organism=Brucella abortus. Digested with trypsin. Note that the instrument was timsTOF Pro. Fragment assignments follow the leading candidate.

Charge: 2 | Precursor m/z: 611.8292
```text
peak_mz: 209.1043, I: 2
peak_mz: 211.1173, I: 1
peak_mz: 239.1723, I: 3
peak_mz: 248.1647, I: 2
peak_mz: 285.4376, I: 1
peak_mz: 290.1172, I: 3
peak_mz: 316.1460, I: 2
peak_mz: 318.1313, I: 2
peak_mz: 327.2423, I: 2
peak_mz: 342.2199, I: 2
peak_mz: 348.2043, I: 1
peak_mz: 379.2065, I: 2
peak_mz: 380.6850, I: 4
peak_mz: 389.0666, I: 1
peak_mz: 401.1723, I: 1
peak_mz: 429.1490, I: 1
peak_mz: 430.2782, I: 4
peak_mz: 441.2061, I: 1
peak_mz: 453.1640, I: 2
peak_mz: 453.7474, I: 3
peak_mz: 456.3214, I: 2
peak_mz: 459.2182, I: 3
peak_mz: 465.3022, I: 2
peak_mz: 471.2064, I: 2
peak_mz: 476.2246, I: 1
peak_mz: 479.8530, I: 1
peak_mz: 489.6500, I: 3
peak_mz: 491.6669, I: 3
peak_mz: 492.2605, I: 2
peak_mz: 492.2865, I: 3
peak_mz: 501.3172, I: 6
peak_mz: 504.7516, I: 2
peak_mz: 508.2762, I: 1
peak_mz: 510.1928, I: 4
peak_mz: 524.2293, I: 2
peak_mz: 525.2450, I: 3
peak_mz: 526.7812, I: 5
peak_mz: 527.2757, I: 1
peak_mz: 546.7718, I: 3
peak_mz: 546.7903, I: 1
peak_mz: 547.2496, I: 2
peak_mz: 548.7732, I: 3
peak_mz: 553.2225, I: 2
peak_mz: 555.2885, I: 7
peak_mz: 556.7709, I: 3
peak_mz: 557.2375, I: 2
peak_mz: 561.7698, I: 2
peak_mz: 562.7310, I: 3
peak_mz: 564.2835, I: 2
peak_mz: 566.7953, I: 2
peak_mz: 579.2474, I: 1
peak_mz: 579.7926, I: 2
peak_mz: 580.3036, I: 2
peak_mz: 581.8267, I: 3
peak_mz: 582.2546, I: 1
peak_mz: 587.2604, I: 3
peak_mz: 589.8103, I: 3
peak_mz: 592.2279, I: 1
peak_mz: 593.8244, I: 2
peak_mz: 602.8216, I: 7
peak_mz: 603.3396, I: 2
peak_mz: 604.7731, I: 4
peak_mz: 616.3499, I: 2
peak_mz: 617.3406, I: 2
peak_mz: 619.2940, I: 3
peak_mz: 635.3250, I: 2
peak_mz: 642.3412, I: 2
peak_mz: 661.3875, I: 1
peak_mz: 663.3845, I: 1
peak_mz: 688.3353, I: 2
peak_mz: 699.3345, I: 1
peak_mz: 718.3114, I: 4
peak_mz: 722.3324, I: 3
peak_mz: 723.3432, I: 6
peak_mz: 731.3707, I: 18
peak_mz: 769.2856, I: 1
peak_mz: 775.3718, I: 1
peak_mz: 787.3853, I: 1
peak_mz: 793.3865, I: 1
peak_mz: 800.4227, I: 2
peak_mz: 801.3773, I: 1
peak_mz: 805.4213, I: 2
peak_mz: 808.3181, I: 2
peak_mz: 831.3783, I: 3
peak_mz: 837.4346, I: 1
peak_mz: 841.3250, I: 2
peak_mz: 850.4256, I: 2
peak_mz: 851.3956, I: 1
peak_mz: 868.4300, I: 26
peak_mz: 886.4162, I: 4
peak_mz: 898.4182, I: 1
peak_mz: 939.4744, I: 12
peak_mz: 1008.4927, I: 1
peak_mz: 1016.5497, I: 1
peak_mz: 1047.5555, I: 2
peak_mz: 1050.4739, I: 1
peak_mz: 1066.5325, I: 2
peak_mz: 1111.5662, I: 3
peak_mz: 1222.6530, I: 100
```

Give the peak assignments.
430.2782 is y4; 501.3172 is y5 +A; 616.3499 is y6 +D; 731.3707 is y7 +D; 868.4300 is y8 +H; 939.4744 is y9 +A; 526.7812 is y10 2+ +L; 555.2885 is y11 2+ +G; 492.2865 is b5; 793.3865 is b8 +DDA; 342.2199 is y3-NH3; 850.4256 is y8-H2O; 851.3956 is y8-NH3; 546.7718 is y11-NH3 2+; 775.3718 is b8-H2O; 602.8216 is prec-H2O 2+; 1222.6530 is prec

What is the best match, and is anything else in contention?
- IGLAHDDAALAR, 99%

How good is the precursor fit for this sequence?
theoretical_mz=611.8306; error=-2.2 ppm.

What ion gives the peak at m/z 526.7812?
The signal at m/z 526.7812 corresponds to y10 2+, namely the last 10 residues (LAHDDAALAR), charge 2+.

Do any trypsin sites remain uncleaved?
Zero missed sites.